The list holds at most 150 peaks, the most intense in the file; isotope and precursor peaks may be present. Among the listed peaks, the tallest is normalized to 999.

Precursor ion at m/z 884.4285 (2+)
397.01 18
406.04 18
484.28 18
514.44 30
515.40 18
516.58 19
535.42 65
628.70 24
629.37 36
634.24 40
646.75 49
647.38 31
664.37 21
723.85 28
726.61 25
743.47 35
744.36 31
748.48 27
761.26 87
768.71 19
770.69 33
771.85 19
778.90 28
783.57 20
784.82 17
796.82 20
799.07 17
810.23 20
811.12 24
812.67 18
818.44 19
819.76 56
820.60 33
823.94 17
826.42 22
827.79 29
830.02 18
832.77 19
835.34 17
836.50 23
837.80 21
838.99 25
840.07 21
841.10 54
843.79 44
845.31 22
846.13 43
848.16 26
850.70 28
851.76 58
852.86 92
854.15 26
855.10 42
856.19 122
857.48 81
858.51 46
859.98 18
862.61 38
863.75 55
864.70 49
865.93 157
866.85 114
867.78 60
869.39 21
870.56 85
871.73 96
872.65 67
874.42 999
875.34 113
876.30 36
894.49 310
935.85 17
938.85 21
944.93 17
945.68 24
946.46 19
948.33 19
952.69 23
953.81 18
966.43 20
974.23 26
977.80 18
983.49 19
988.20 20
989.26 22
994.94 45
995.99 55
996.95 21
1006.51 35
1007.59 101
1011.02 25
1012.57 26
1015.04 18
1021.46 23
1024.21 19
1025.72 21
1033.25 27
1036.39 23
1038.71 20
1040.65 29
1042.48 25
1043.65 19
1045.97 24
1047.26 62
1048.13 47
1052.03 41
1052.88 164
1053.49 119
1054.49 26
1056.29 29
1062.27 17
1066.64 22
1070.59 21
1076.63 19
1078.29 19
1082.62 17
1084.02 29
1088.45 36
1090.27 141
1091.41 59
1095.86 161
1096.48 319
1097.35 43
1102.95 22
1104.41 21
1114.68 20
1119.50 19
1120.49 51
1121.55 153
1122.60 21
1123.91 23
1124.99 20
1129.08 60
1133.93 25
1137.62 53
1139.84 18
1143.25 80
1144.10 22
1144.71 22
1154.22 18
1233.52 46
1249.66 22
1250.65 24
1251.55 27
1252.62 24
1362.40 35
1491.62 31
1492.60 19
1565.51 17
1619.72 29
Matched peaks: 535.42 = y5 | 894.49 = y8 +PYV | 1007.59 = y9 +I | 1121.55 = y10 +N | 647.38 = b6 | 761.26 = b7 +N | 874.42 = b8 +I | 1233.52 = b11 +PYV | 629.37 = b6-H2O | 857.48 = b8-NH3 | 858.51 = b8-NH3 isotope | 875.34 = b8 isotope | 1122.60 = y10 isotope
Candidate: [Gln->pyro-Glu]-QVADSYNIPYVETSAK (very high, 99%)
Formula: C79H118N18O28
Monoisotopic mass: 1766.8363 Da
Share of listed intensity explained: 29%
Bonds covered: 4 of 15
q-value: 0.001
Order taken from the database: Q1-Y6, P9-V11, E12-K16

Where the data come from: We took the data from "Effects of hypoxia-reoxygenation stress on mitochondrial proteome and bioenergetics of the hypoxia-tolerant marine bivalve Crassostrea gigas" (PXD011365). The specimen is from Magallana gigas. Conditions of this sample: material: gill mitochondria. Protein digestion was performed with trypsin. Fragmented by CID. Expect fragment mass errors of up to 0.5 m/z.